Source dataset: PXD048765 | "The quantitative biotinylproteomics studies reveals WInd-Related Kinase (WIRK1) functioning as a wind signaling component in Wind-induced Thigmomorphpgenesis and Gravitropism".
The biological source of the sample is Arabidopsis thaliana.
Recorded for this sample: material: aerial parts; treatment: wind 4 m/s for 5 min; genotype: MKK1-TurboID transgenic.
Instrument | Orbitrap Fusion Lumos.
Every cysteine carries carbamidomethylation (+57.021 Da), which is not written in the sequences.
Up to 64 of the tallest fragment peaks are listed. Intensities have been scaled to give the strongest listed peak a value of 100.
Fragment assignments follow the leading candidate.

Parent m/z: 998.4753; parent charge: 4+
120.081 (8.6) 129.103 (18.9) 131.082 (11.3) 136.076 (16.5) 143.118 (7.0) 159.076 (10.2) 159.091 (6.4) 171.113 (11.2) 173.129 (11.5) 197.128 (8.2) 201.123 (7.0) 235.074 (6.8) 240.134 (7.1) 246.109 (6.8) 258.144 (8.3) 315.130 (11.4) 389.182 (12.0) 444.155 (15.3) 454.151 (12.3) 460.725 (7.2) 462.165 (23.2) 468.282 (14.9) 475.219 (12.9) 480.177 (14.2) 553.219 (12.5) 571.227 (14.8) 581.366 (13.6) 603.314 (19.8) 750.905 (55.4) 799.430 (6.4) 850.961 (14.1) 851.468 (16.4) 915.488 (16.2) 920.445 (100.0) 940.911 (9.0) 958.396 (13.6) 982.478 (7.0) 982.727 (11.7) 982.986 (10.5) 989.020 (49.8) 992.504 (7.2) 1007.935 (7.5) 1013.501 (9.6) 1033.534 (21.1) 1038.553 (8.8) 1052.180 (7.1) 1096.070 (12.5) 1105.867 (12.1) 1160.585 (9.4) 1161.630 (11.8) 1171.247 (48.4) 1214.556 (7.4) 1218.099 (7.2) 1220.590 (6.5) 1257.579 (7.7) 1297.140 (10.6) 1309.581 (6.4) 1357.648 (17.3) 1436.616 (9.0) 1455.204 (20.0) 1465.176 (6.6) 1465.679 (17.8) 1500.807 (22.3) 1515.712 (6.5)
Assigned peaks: no ion series assigned
Peptide call: no reliable match
Precursor neutral mass: 3989.872 Da